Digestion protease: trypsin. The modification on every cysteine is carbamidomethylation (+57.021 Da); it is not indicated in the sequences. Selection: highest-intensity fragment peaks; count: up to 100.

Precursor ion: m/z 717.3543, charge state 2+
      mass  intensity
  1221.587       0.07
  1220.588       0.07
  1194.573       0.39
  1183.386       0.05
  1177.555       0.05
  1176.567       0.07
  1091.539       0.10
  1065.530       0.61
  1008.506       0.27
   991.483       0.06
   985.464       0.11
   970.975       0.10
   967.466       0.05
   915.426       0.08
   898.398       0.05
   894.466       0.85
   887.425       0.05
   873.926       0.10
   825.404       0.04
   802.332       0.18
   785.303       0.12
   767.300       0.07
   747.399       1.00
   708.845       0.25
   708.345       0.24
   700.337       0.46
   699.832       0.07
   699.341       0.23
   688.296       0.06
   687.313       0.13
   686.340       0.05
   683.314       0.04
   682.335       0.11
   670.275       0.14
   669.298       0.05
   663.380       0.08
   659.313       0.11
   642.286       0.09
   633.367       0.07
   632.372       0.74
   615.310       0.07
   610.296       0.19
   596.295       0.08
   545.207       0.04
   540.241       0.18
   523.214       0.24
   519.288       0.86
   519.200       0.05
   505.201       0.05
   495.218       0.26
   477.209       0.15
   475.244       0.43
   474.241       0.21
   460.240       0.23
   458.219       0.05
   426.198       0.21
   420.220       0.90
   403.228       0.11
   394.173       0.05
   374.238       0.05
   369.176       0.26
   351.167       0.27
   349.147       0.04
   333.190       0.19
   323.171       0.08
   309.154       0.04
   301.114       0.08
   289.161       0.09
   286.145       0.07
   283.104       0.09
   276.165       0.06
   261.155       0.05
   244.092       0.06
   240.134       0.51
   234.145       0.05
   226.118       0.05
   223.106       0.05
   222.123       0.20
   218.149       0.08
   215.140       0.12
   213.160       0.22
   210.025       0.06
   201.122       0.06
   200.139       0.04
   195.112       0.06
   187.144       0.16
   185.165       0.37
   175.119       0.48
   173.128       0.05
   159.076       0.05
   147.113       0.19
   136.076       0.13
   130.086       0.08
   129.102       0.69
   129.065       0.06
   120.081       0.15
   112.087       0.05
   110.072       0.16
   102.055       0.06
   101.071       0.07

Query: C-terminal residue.
Arginine (R).

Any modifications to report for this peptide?
Yes, this peptide has cyclisation to pyroglutamate on the N-terminus.

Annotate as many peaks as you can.
175.119 y1 | 276.165 y2 | 333.190 y3 | 420.220 y4 | 519.288 y5 | 632.372 y6 | 747.399 y7 | 894.466 y8 | 1008.506 y9 | 1065.530 y10 | 1194.573 y11 | 240.134 b2 | 369.176 b3 | 426.198 b4 | 540.241 b5 | 687.313 b6 | 802.332 b7 | 915.426 b8 | 991.483 y9-NH3 | 1176.567 y11-H2O | 1177.555 y11-NH3 | 222.123 b2-H2O | 223.106 b2-NH3 | 351.167 b3-H2O | 523.214 b5-NH3 | 669.298 b6-H2O | 785.303 b7-NH3 | 898.398 b8-NH3 | 659.313 a6 | 887.425 a8 | 708.345 p-H2O++ | 708.845 p-NH3++ | 159.076 internal GT | 185.165 internal IV-CO | 213.160 internal IV | 283.104 internal EGN-H2O | 301.114 internal EGN | 101.071 immonium Q | 102.055 immonium E | 112.087 immonium R-NH3 | 120.081 immonium F

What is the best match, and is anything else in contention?
  (-17.03)-QKEGNFDIVSGTR 99%

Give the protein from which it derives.
Dolichol-phosphate mannosyltransferase subunit 1 (Dpm1, O70152), residues 135 to 147.